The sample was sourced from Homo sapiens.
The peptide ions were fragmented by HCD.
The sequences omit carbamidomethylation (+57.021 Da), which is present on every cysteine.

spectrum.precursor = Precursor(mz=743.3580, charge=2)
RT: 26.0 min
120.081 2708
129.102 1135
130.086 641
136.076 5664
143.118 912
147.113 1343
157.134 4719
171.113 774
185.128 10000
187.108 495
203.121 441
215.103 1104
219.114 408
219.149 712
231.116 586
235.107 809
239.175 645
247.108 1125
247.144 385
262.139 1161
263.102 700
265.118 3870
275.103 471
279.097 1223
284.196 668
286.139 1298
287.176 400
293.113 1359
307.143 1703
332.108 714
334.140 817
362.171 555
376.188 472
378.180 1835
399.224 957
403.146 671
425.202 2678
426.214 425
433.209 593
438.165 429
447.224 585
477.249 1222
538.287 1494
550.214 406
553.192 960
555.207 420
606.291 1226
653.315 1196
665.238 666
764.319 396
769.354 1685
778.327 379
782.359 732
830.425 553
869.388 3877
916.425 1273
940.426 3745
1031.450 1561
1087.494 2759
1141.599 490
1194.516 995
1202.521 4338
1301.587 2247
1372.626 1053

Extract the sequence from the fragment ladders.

The 2+ precursor at m/z 743.3580 corresponds to a neutral mass of 1484.701 Da.

y series read C-terminus first; origin at water plus a proton (19.018):
y1 147.113: +128.095 = K
y2 262.139: +115.026 = D
y3 425.202: +163.063 = Y
y4 538.287: +113.085 = L/I
y5 653.315: +115.028 = D
y6 782.359: +129.044 = E
y7 869.388: +87.029 = S
y8 940.426: +71.038 = A
y9 1087.494: +147.068 = F
y10 1202.521: +115.027 = D
y11 1301.587: +99.066 = V
y12 1372.626: +71.039 = A
The last y ion falls 113.08 short of MH+, which corresponds to L/I

The b-ion series, read from the N-terminus, with a start of 1.007 (one proton):
b2 185.128: +184.121 = perhaps A + L/I (order unknown)
b3 284.196: +99.068 = V
b4 399.224: +115.028 = D

The match is IAVDFASEDIYDK (calculated mass 1484.703 Da). The mass differences alone cannot distinguish L from I.

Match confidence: 99%
Annotation: 147.113 [y1] | 262.139 [y2] | 425.202 [y3] | 538.287 [y4] | 653.315 [y5] | 782.359 [y6] | 869.388 [y7] | 940.426 [y8] | 1087.494 [y9] | 1202.521 [y10] | 1301.587 [y11] | 1372.626 [y12] | 185.128 [b2] | 284.196 [b3] | 399.224 [b4] | 129.102 [y1-H2O] | 130.086 [y1-NH3] | 157.134 [a2] | 143.118 [internal AV-CO] | 171.113 [internal AV] | 187.108 [internal VD-CO] | 215.103 [internal VD] | 219.114 [internal FA] | 235.107 [internal DF-CO] | 263.102 [internal DF] | 279.097 [internal YD] | 286.139 [internal AVD] | 332.108 [internal SED] | 334.140 [internal DFA] | 362.171 [internal VDF] | 403.146 [internal ASED] | 433.209 [internal AVDF] | 120.081 [F immonium] | 136.076 [Y immonium]
Probable co-eluting peptide: EYYDFYEVACK (2+), giving 293.113 [b2] | 307.143 [y2] | 378.180 [y3] | 477.249 [y4] | 606.291 [y5] | 769.354 [y6] | 916.425 [y7] | 1031.450 [y8] | 1194.516 [y9]